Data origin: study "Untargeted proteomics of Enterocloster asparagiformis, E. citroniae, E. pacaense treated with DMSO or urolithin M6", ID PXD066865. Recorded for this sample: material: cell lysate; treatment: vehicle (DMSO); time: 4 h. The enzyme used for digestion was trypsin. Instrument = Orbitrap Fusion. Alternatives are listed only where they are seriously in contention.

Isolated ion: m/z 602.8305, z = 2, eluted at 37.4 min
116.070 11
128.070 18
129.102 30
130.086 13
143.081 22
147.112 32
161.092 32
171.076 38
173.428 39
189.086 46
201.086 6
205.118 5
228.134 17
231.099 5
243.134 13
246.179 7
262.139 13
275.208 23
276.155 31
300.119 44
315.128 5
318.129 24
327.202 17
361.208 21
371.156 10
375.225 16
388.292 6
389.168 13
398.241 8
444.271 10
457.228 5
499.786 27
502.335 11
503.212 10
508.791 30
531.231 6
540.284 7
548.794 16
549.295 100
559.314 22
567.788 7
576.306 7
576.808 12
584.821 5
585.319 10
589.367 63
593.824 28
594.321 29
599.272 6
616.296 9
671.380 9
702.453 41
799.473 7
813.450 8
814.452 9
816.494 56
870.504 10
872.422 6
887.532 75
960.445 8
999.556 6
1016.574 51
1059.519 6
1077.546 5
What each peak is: y_1-H2O at 129.102, y_1-NH3 at 130.086, y_1 at 147.112, a_2 at 161.092, b_2-H2O at 171.076, b_2 at 189.086, int. EA at 201.086, int. NI at 228.134, int. TE at 231.099, y_2 at 275.208, b_3-H2O at 300.119, int. EAN at 315.128, b_3 at 318.129, b_4-H2O at 371.156, y_3 at 388.292, b_4 at 389.168, y_8(2+) at 444.271, y_9-H2O(2+) at 499.786, y_4 at 502.335, b_5 at 503.212, y_9(2+) at 508.791, y_10(2+) at 559.314, y_5 at 589.367, precursor-H2O(2+) at 593.824, precursor-NH3(2+) at 594.321, b_6-NH3 at 599.272, b_6 at 616.296, y_6 at 702.453, y_7-NH3 at 799.473, y_7 at 816.494, y_8-NH3 at 870.504, y_8 at 887.532, y_9-NH3 at 999.556, y_9 at 1016.574
Possible identities: {"STEANISNIKK": "99%"}
PTMs: none
Bonds covered: 10 of 10
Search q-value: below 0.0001
Observed mass: 1203.646 Da